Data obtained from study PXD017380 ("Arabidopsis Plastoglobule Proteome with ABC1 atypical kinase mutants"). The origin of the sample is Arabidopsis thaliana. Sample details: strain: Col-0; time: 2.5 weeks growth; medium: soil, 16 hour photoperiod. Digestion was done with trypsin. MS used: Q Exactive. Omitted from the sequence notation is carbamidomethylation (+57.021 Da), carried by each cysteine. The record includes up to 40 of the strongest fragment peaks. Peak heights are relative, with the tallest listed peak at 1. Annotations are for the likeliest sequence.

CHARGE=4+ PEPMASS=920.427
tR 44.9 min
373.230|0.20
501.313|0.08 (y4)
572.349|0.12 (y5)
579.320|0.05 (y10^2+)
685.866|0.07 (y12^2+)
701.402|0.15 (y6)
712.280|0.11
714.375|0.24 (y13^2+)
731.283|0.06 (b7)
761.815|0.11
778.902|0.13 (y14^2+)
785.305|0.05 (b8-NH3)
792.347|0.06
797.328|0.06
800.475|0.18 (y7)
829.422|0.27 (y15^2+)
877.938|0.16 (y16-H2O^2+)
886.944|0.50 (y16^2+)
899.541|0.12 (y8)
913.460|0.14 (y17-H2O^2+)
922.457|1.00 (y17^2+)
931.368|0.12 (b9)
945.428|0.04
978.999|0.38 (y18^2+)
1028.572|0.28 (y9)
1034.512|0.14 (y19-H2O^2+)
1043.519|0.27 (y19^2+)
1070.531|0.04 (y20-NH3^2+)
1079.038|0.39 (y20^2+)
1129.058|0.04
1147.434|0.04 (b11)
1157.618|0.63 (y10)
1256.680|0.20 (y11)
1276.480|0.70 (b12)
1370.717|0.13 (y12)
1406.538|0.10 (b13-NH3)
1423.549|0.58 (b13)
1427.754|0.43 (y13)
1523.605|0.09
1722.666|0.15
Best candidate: AEEGNTEAESEEFVAEIADTEGNVEEVVEAKPTR (prob. 99%)
Mods: none | Molecular formula: C153H240N40O65 | Monoisotopic mass: 3677.6704 Da | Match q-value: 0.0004 | Precursor neutral mass: 3677.679 Da | Residues the ladder does not order: A1-E7, A8-E9, S10-E11, K31-R34